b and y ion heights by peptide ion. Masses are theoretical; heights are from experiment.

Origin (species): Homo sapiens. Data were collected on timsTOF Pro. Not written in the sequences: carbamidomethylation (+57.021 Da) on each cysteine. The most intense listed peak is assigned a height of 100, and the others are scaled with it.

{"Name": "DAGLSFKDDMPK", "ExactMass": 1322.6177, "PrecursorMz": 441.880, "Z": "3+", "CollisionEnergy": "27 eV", "mzs": [244.166, 375.206, 444.209, 484.231, 569.284, 605.260, 733.355, 834.399, 880.423, 967.455], "intensities": [23, 18, 20, 100, 47, 32, 27, 31, 34, 48], "ion": ["y2", "y3", "b5", "y8(2+)", "y10(2+)", "y5", "y6", "b8", "y7", "y8"]}

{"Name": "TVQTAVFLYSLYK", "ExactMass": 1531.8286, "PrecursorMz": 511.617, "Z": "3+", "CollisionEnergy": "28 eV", "mzs": [310.176, 329.182, 337.181, 423.260, 430.230, 467.258, 501.267, 510.292, 600.335, 673.356, 786.440], "intensities": [36, 96, 50, 33, 79, 18, 54, 100, 55, 57, 68], "ion": ["y2", "b3", "y5(2+)", "y3", "b4", "y7(2+)", "b5", "y4", "b6", "y5", "y6"]}

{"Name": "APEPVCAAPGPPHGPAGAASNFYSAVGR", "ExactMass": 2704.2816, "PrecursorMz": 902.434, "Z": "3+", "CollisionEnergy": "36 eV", "mzs": [298.140, 494.261, 641.306, 652.341, 654.292, 712.849, 725.329, 753.862, 796.366, 829.905, 878.432, 906.942, 913.453, 950.440, 955.469, 990.987, 1071.522, 1106.521, 1109.013, 1199.580, 1204.582, 1317.630, 1367.670], "intensities": [52, 45, 100, 20, 65, 61, 58, 49, 69, 87, 72, 81, 55, 62, 81, 64, 35, 53, 43, 55, 29, 38, 19], "ion": ["b3", "b5", "b13(2+)", "y6", "b6", "y15(2+)", "b7", "b16(2+)", "b8", "y17(2+)", "y18(2+)", "y19(2+)", "y8", "b10", "y20(2+)", "y21(2+)", "y10", "y23(2+)", "b23(2+)", "y12", "y25(2+)", "y27(2+)", "y14"]}

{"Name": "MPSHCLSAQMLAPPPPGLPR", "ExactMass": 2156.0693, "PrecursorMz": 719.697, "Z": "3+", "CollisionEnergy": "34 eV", "mzs": [227.099, 272.172, 316.133, 318.695, 367.221, 415.748, 451.266, 453.191, 506.721, 539.330, 572.241, 613.222, 628.783, 636.383, 664.301, 726.306, 733.436, 813.338, 830.488, 884.375, 901.525, 1012.434, 1014.609, 1143.474], "intensities": [30, 28, 36, 43, 14, 37, 29, 34, 64, 21, 32, 18, 70, 23, 27, 24, 14, 18, 100, 36, 22, 20, 29, 40], "ion": ["b4(2+)", "y2", "b3", "y6(2+)", "y7(2+)", "y8(2+)", "y9(2+)", "b4", "b9(2+)", "y5", "b10(2+)", "b5", "b11(2+)", "y6", "b12(2+)", "b6", "y7", "b7", "y8", "b8", "y9", "b9", "y10", "b10"]}

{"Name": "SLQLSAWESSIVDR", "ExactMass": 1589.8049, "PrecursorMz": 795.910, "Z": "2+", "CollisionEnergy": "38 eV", "mzs": [290.146, 329.182, 389.214, 442.266, 502.298, 529.298, 589.330, 600.335, 676.362, 786.414, 805.405, 915.457, 991.484, 1002.489, 1062.521, 1149.553, 1262.638], "intensities": [49, 84, 48, 46, 32, 48, 38, 34, 100, 25, 48, 58, 38, 39, 65, 99, 33], "ion": ["y2", "b3", "y3", "b4", "y4", "b5", "y5", "b6", "y6", "b7", "y7", "b8", "y8", "b9", "y9", "y10", "y11"]}

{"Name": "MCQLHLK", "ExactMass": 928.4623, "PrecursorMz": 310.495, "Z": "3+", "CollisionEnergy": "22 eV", "mzs": [260.197, 292.078, 397.256, 399.718, 510.340, 638.398], "intensities": [100, 56, 93, 74, 69, 9], "ion": ["y2", "b2", "y3", "y6(2+)", "y4", "y5"]}

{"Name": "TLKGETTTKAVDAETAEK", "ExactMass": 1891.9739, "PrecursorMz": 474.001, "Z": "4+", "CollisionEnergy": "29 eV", "mzs": [347.193, 448.240, 480.772, 516.290, 529.298, 577.283, 623.338, 648.320, 731.393, 832.441, 862.415], "intensities": [60, 30, 56, 100, 35, 45, 95, 63, 44, 28, 35], "ion": ["y3", "y4", "b9(2+)", "b10(2+)", "b5", "y5", "b12(2+)", "y6", "b7", "b8", "y8"]}

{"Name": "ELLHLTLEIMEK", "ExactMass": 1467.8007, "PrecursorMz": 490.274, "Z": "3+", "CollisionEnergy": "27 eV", "mzs": [276.155, 407.196, 475.271, 520.280, 649.323, 976.538, 1062.619], "intensities": [77, 100, 57, 87, 72, 33, 23], "ion": ["y2", "y3", "b8(2+)", "y4", "y5", "y8", "b9"]}

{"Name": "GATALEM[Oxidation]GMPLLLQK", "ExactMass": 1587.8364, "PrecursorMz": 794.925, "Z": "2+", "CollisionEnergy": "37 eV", "mzs": [230.114, 275.171, 301.151, 388.255, 414.235, 501.340, 543.277, 614.424, 690.313, 711.476, 747.334, 842.517, 878.375, 899.538, 1046.574, 1175.616, 1201.596, 1288.700, 1314.680, 1359.737], "intensities": [51, 66, 45, 69, 54, 79, 34, 25, 36, 100, 47, 29, 51, 33, 24, 48, 41, 26, 29, 19], "ion": ["b3", "y2", "b4", "y3", "b5", "y4", "b6", "y5", "b7", "y6", "b8", "y7", "b9", "y8", "y9", "y10", "b12", "y11", "b13", "y12"]}